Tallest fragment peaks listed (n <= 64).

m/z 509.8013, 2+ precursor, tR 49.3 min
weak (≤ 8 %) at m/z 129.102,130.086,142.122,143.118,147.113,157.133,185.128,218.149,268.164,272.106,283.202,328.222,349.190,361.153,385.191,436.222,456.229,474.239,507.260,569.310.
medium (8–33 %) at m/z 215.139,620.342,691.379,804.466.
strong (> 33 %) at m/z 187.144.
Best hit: TLLALASMAK, high
Mods: none | Molecular formula: C45H83N11O13S | Calculated monoisotopic mass: 1017.5893 Da | Precursor mass error: -1.2 ppm | Explained intensity: 90% | Taxon: Homo sapiens | Stretches of unproven order: T1-L2
Annotated peaks:
y1-18 129.102
y1-17 130.086
y1 147.113
LA-28 internal 157.133
LA internal 185.128
a2 187.144
b2 215.139
y2 218.149
b3 328.222
y3 349.190
ASMA internal 361.153
y4 436.222
y5 507.260
y6 620.342
y7 691.379
y8 804.466

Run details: Organism of origin: Homo sapiens. These are HCD spectra.